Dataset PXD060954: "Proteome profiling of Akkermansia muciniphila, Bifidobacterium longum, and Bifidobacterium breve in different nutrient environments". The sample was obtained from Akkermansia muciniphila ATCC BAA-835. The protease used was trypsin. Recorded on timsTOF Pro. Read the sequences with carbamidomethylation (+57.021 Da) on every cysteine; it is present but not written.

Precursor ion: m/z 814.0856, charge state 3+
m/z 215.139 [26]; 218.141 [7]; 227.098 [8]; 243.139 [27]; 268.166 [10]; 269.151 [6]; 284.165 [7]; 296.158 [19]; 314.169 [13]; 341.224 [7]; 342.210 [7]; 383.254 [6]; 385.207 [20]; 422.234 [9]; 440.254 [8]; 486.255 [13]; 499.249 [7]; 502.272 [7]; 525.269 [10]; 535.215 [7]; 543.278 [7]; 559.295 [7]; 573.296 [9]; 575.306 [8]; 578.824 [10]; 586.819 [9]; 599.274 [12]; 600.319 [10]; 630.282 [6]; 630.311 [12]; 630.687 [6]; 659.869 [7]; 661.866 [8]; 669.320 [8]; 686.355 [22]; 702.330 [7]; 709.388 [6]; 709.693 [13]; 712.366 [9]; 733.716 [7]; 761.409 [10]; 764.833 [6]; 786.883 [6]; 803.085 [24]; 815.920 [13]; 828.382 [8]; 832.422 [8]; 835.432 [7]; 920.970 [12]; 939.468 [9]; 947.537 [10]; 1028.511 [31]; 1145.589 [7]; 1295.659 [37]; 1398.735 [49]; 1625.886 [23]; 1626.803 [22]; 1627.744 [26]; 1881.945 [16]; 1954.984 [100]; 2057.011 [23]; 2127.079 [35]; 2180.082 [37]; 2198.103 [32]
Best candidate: ELAATGGSTMLIGGQILDLEGEHK (confidence 90%)
Elemental formula: C104H174N28O37S | Calculated mass: 2439.2315 Da | Mass error: +1.4 ppm | Matched intensity: 50% | Backbone bonds with an ion: 10 of 23 | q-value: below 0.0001 | Source protein: Polyprenyl synthetase (Amuc_1264, B2URK4) | Location: 145-168 | Protein's organism: Akkermansia muciniphila | Precursor neutral mass: 2439.235 Da | Order not fixed by the main ion series: E1-L2, S8-M10, G13-D18, E20-K24
Assigned peaks: {"599.274": "y5", "712.366": "y6", "1295.659": "y12", "761.409": "y14²⁺", "920.970": "y17²⁺", "1954.984": "y19", "1028.511": "y20²⁺", "2127.079": "y21", "709.693": "y21³⁺", "2198.103": "y22", "243.139": "b2", "314.169": "b3", "385.207": "b4", "486.255": "b5", "543.278": "b6", "1145.589": "b12", "2180.082": "y22-H2O", "296.158": "b3-H2O", "525.269": "b6-H2O", "669.320": "b8-H2O", "215.139": "a2"}